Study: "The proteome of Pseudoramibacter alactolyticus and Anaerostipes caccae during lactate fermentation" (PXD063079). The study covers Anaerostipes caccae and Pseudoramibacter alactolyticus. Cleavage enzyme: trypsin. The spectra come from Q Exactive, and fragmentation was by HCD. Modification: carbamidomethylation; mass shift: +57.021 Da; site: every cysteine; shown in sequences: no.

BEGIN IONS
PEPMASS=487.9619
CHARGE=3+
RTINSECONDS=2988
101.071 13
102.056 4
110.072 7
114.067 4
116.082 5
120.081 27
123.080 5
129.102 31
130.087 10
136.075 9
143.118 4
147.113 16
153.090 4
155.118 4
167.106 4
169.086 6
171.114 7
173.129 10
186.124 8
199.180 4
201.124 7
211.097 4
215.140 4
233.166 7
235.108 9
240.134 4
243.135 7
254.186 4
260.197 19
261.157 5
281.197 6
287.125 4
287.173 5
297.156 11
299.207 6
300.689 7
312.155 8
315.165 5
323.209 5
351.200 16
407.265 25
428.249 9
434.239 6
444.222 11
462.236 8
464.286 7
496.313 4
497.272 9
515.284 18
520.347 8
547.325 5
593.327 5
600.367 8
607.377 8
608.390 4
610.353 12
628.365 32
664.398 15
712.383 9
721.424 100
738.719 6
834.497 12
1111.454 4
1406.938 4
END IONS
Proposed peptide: GKLESILGGSIFLK
Certainty: confident
Modified residues: none; Elemental formula: C68H116N16O19; Error: +2.5 ppm; Matched intensity: 68%; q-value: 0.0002; From protein: Lipoprotein (ANACAC_00816, B0MB89); Position in protein: 84-97; Measured neutral mass: 1460.864 Da; Residues whose order the peaks leave open: G1-K2
Peak assignments: 102.056 is imm. E, 120.081 is imm. F, 129.102 is y1-H2O, 130.087 is y1-NH3, 143.118 is LG-CO internal, 147.113 is y1, 171.114 is LG internal, 173.129 is SI-CO internal, 186.124 is b2, 201.124 is SI internal, 215.140 is LE-CO internal, 233.166 is IF-CO internal, 243.135 is LE internal, 260.197 is y2, 261.157 is IF internal, 281.197 is b3-H2O, 299.207 is b3, 315.165 is LGGS internal, 407.265 is y3, 428.249 is b4, 497.272 is b5-H2O, 515.284 is b5, 520.347 is y4, 593.327 is b12-NH3++, 600.367 is a6, 607.377 is y5, 610.353 is b6-H2O, 628.365 is b6, 664.398 is y6, 721.424 is y7, 834.497 is y8